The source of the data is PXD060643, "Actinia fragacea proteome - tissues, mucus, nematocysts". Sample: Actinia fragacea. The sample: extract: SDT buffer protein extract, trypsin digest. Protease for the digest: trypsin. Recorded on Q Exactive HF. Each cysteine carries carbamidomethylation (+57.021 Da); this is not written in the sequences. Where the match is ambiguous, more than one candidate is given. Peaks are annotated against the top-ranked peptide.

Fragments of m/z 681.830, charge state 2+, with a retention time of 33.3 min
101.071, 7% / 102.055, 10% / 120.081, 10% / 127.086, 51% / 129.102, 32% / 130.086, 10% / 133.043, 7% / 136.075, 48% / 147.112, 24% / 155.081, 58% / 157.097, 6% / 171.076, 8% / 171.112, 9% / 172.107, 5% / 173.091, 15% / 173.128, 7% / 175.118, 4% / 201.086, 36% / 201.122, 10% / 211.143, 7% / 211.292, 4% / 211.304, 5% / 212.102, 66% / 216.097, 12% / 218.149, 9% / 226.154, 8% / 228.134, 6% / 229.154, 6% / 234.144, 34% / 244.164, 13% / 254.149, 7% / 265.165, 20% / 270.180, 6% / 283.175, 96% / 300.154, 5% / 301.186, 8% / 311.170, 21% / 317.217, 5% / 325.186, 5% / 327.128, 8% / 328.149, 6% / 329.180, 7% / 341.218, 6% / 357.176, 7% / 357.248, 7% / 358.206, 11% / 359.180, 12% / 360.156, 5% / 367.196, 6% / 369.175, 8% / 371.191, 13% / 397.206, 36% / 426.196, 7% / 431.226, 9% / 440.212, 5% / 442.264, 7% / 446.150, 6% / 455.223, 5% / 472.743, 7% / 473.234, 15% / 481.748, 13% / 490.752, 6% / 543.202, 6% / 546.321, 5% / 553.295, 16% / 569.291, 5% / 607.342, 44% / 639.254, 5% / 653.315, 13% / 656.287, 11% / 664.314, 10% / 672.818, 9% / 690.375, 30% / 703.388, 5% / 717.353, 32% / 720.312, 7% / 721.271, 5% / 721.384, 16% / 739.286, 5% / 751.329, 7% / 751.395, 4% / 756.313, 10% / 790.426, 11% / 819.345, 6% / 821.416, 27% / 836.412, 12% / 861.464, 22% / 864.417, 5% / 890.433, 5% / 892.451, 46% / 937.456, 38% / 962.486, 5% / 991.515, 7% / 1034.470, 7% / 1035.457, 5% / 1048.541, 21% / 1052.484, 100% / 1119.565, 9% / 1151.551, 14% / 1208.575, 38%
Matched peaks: 127.09 a2; 129.10 y1-H2O; 130.09 y1-NH3; 136.08 imm. Y; 147.11 y1; 155.08 b2; 157.10 internal GV; 211.14 internal PL; 212.10 b3; 234.14 y2; 254.15 internal PGV; 283.18 a4; 311.17 b4; 325.19 internal NPL; 327.13 internal DNP; 369.18 internal PGVD; 397.21 y3; 426.20 b5; 440.21 internal DNPL; 446.15 internal DTDN; 607.34 y5; 653.32 y12^2+; 672.82 p-H2O^2+; 721.38 y6; 739.29 b8-NH3; 756.31 b8; 836.41 y7; 937.46 y8; 1034.47 y9-H2O; 1035.46 y9-NH3; 1052.48 y9; 1151.55 y10; 1208.58 y11
Possible sequences:
* GPGVDTDNPLYSK (0.99)
Chemical formula: C59H91N15O22
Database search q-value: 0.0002
Neutral mass: 1361.645 Da
Peptide ends: one end was not made by the enzyme
Residues whose order the peaks leave open: P9-L10